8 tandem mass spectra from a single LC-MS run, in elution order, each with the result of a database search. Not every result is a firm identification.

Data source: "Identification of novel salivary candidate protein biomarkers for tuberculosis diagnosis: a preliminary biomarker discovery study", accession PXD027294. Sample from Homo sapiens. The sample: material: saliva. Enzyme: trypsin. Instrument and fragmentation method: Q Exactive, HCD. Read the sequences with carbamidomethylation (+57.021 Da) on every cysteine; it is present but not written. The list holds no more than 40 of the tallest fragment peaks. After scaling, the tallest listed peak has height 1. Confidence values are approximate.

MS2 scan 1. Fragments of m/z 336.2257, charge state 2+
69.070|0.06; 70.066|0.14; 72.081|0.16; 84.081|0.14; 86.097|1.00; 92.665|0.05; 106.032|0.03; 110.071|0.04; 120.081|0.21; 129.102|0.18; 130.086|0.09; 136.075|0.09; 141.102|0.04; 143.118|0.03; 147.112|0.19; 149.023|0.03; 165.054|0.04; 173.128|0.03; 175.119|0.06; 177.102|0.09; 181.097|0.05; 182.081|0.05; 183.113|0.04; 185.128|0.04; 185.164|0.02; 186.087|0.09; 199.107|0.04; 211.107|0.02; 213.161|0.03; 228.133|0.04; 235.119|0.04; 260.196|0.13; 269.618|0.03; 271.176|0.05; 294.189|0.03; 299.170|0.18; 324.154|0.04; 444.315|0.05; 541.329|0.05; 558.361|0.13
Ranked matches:
* LAGGLLK	0.50
* ALGGLLK	0.35
The evidence is split between these peptides.
Precursor neutral mass: 670.437 Da
Peaks accounted for for the first candidate: {"Imm-K-17": 84.081, "Imm-L/I": 86.097, "y1-18": 129.102, "y1-17": 130.086, "y1": 147.112, "b2": 185.128, "AGG internal": 186.087, "GGL internal": 228.133, "y2": 260.196, "a4": 271.176, "b4": 299.170, "y6-17": 541.329, "y6": 558.361}

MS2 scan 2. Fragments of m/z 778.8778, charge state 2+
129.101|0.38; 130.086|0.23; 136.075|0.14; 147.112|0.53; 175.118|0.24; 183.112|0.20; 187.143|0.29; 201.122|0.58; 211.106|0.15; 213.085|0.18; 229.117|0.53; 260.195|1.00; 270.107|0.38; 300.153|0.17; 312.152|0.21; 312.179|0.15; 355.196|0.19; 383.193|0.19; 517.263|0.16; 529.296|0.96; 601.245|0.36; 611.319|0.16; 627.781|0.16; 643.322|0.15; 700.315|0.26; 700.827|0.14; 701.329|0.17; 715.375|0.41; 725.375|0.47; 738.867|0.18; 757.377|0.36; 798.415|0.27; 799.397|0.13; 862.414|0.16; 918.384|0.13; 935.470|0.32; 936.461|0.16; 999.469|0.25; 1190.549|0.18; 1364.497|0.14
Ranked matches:
* LDASK[+43.0058]HM[+15.9949]WPGDIK	0.45
* IDASK[+43.0058]HM[+15.9949]WPGDIK	0.45
The sequence fits with Ile and with Leu.
Precursor neutral mass: 1555.741 Da
Peaks accounted for for the first candidate: {"y1-18": 129.101, "y1-17": 130.086, "y1": 147.112, "a2": 201.122, "b2-18": 211.106, "b2": 229.117, "y2": 260.195, "PGD internal": 270.107, "b3": 300.153, "PGDI internal": 383.193, "y5": 529.296, "y6": 715.375, "y7-64": 798.415, "y7": 862.414, "y8-64": 935.470, "y8": 999.469}

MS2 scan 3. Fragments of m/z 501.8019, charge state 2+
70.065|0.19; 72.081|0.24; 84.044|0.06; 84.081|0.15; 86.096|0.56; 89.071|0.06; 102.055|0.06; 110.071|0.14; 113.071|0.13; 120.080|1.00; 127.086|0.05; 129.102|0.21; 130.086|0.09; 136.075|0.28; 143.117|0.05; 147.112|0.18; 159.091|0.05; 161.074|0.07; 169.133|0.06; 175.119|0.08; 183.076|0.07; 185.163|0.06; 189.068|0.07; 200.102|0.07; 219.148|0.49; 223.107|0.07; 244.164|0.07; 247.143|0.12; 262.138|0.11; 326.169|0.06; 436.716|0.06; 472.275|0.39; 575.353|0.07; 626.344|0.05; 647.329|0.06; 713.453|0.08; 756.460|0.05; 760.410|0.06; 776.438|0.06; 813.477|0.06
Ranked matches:
* FVIK[+43.0058]PIDK	0.90
Chemical formula: C48H79N11O12; Precursor mass error: -1.7 ppm; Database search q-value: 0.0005; Precursor neutral mass: 1001.589 Da; Order not shown by the fragments: F1-V2, I3-K4, P5-I6
Peaks accounted for: {"Imm-P": 70.065, "Imm-V": 72.081, "Imm-K-17": 84.081, "Imm-L/I": 86.096, "Imm-F": 120.080, "y1-18": 129.102, "y1-17": 130.086, "y1": 147.112, "a2": 219.148, "b2": 247.143, "y2": 262.138, "PID internal": 326.169, "y4": 472.275, "y5-17": 626.344, "y6": 756.460}

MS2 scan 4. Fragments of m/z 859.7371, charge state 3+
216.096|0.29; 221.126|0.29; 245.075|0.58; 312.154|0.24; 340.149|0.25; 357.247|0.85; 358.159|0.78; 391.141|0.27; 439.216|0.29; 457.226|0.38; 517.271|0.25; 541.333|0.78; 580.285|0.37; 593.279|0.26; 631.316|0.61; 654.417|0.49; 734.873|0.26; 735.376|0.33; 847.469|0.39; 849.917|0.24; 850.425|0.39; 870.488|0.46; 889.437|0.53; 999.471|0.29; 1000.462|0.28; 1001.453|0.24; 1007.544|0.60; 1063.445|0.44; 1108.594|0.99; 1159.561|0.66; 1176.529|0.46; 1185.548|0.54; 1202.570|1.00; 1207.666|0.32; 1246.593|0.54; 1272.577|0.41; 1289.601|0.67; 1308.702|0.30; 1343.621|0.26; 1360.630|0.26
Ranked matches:
* EDIVLNSQNCISPSETRN[+0.9840]QVDR picked at isotope +2	0.80
Precursor neutral mass: 2576.189 Da (M+2 peak)
Peaks accounted for: {"b2": 245.075, "b3-18": 340.149, "b3": 358.159, "b4-18": 439.216, "b4": 457.226, "y4": 517.271, "y10-17(2+)": 593.279, "y7": 889.437, "y8-17": 1001.453, "y10-17": 1185.548, "y10": 1202.570, "y11-17": 1272.577, "y11": 1289.601}

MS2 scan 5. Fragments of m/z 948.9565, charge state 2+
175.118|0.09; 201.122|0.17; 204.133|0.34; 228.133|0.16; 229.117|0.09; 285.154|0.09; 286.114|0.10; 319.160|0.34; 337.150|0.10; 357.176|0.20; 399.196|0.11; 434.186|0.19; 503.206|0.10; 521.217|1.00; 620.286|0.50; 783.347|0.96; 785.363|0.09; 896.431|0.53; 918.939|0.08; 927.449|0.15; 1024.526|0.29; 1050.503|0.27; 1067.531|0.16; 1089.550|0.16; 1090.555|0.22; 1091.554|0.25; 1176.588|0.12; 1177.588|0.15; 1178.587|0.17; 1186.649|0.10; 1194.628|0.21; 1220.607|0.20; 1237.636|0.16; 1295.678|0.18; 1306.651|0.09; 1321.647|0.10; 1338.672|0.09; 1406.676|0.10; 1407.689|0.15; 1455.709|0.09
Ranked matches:
* INGNCTGIK[+43.0058]IYVSDDGK	0.90
Chemical formula: C79H129N23O29S; Precursor mass error: -3.3 ppm; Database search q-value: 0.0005; Precursor neutral mass: 1895.898 Da; Order not shown by the fragments: I1-N2, G7-I8, G16-K17
Peaks accounted for: {"y2": 204.133, "b2": 228.133, "b3": 285.154, "NGN internal": 286.114, "y3": 319.160, "b4": 399.196, "y4": 434.186, "y5-18": 503.206, "y5": 521.217, "y6": 620.286, "y7": 783.347, "y8": 896.431, "y9-17": 1050.503, "y9": 1067.531, "y11-17": 1220.607, "y11": 1237.636, "y12-17": 1321.647, "y12": 1338.672}

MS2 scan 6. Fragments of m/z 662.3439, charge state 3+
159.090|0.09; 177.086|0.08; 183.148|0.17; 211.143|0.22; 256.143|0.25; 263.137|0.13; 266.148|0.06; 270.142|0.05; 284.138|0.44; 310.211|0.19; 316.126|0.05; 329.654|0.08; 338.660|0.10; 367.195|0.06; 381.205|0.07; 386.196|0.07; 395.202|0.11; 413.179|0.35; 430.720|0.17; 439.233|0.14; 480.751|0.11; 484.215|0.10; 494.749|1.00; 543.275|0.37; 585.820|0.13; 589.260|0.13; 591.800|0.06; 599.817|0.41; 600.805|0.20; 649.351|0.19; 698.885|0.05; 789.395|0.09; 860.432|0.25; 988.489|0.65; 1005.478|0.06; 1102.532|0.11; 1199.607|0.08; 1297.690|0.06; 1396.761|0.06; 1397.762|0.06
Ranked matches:
* ATWTEVVHINRERW[+31.9898]R	0.35
Precursor neutral mass: 1984.010 Da
Peaks accounted for: {"Imm-W": 159.090, "b5": 589.260, "y8(2+)": 599.817, "y9(2+)": 649.351, "y10(2+)": 698.885, "y9": 1297.690, "y10": 1396.761, "y10 iso1": 1397.762}

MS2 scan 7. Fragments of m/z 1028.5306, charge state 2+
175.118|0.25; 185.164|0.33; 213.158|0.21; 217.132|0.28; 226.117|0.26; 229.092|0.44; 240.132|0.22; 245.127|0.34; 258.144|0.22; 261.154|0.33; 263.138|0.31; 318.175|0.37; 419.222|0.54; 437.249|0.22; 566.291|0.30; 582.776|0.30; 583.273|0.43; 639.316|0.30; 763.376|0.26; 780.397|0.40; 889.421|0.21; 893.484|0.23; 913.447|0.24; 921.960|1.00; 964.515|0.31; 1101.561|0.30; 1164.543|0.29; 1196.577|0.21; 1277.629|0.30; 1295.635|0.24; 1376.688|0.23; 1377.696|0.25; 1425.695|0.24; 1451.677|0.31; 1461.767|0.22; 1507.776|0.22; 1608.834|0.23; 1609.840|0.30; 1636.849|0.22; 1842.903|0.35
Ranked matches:
* VLPFFERPDFQLFTGNK picked at isotope +1	0.40
Precursor neutral mass: 2055.047 Da (M+1 peak)
Peaks accounted for: {"a2": 185.164, "b2": 213.158, "y2": 261.154, "y3": 318.175, "y4": 419.222, "y5": 566.291, "y15-17(2+)": 913.447, "y15(2+)": 921.960, "b9": 1101.561, "b11": 1376.688, "b11 iso1": 1377.696, "b13": 1636.849, "y15": 1842.903}

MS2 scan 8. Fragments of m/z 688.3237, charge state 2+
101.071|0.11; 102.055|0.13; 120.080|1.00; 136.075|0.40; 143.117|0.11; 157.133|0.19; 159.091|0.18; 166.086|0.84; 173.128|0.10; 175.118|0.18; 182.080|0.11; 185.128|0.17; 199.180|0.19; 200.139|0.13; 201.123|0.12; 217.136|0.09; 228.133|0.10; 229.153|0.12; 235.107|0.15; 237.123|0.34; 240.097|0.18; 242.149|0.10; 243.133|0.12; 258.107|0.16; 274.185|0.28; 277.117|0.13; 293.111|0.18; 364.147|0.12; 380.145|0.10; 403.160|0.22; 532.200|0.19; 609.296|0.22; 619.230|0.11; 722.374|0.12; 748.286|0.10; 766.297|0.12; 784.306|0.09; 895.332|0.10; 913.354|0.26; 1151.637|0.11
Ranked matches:
* EQYESFEIIAF	0.99
Chemical formula: C65H90N12O21; Precursor mass error: -1.1 ppm; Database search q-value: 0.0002; Precursor neutral mass: 1374.633 Da; Peptide ends: one end was not made by the enzyme; Order not shown by the fragments: E1-Q2, Y3-F6
Peaks accounted for: {"Imm-Q": 101.071, "a1": 102.055, "Imm-F": 120.080, "Imm-Y": 136.075, "IA-28 internal": 157.133, "y1": 166.086, "IA internal": 185.128, "SF internal": 235.107, "y2": 237.123, "b2-18": 240.097, "EI internal": 243.133, "b2": 258.107, "FE internal": 277.117, "YE internal": 293.111, "ESF internal": 364.147, "YES internal": 380.145, "b3-18": 403.160, "b4-18": 532.200, "b5-18": 619.230, "b6-18": 766.297, "b6": 784.306, "b7": 913.354}